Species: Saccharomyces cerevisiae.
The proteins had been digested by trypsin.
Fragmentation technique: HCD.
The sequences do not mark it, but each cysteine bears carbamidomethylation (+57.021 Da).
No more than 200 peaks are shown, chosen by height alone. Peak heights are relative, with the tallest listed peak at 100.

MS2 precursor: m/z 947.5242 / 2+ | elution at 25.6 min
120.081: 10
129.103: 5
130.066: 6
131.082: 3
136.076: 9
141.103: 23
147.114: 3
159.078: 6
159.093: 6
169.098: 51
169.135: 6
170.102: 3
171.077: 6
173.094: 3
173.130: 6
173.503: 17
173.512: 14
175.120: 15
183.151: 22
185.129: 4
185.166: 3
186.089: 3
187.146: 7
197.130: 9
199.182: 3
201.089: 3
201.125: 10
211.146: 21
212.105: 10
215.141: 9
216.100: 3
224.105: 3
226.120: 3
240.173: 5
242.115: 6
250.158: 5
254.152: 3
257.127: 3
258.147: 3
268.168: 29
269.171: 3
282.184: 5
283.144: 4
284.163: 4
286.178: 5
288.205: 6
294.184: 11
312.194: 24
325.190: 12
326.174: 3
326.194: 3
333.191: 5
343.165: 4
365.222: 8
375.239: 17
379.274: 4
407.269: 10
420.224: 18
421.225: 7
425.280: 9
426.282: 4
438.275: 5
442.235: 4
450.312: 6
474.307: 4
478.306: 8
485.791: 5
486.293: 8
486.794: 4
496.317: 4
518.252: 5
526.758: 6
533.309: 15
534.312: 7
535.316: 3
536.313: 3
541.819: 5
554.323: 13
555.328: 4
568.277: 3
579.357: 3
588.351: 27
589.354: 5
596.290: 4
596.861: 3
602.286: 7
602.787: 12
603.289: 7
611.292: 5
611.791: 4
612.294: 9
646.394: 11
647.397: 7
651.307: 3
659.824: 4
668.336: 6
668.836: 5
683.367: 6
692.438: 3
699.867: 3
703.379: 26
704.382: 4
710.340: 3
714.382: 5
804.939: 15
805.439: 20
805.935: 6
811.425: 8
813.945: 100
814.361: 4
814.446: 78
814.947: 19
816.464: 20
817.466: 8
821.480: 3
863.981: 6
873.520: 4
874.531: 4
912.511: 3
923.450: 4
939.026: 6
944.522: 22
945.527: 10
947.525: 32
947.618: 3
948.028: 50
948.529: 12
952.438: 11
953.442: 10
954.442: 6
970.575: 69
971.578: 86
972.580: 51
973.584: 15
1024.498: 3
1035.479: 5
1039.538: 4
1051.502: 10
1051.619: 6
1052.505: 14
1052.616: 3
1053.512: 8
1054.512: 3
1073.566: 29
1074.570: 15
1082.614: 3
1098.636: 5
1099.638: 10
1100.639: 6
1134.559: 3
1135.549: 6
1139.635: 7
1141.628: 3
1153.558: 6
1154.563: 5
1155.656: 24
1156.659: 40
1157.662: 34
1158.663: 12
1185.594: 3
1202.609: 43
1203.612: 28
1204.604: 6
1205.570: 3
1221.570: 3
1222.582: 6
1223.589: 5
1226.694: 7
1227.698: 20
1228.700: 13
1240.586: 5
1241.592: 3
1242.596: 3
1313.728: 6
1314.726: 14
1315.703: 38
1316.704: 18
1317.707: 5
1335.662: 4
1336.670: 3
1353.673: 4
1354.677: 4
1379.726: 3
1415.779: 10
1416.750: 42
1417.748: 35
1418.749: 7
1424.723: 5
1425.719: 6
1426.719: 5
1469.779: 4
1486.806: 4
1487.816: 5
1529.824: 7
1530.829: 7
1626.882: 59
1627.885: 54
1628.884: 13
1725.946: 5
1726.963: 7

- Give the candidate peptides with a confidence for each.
  APVPLTLEEQIDNVSLR (99%)

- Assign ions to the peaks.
  141.103 -> a2 | 169.098 -> b2 | 169.135 -> internal PV-CO | 170.102 -> b2 isotope | 173.130 -> internal SL-CO | 175.120 -> y1 | 183.151 -> internal PL-CO | 187.146 -> internal LT-CO | 197.130 -> internal PV | 201.125 -> internal SL | 211.146 -> internal PL | 215.141 -> internal LT | 240.173 -> a3 | 250.158 -> b3-H2O | 268.168 -> b3 | 269.171 -> b3 isotope | 288.205 -> y2 | 294.184 -> internal PVP | 312.194 -> internal PLT | 343.165 -> internal IDN | 365.222 -> b4 | 375.239 -> y3 | 407.269 -> internal PVPL | 425.280 -> internal PLTL | 426.282 -> internal PLTL isotope | 442.235 -> internal IDNV | 450.312 -> a5 | 474.307 -> y4 | 478.306 -> b5 | 554.323 -> internal PLTLE | 555.328 -> internal PLTLE isotope | 579.357 -> b6 | 588.351 -> y5 | 589.354 -> y5 isotope | 683.367 -> internal PLTLEE | 692.438 -> b7 | 699.867 -> y12-H2O++ | 703.379 -> y6 | 704.382 -> y6 isotope | 804.939 -> y14-H2O++ | 805.439 -> y14-NH3++ | 805.935 -> y14-NH3++ isotope | 813.945 -> y14++ | 814.446 -> y14++ isotope | 814.947 -> y14++ 2nd isotope | 816.464 -> y7 | 817.466 -> y7 isotope | 821.480 -> b8 | 944.522 -> y8 | 945.527 -> y8 isotope | 947.525 -> p++ | 948.028 -> p++ isotope | 948.529 -> p++ 2nd isotope | 1073.566 -> y9 | 1074.570 -> y9 isotope | 1185.594 -> y10-NH3 | 1202.609 -> y10 | 1203.612 -> y10 isotope | 1315.703 -> y11 | 1316.704 -> y11 isotope | 1317.707 -> y11 2nd isotope | 1416.750 -> y12 | 1417.748 -> y12 isotope | 1418.749 -> y12 2nd isotope | 1529.824 -> y13 | 1530.829 -> y13 isotope | 1626.882 -> y14 | 1627.885 -> y14 isotope | 1628.884 -> y14 2nd isotope | 1725.946 -> y15 | 1726.963 -> y15 isotope

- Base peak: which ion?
  The ion y14++ accounts for m/z 813.945: the last 14 residues (PLTLEEQIDNVSLR), charge 2+.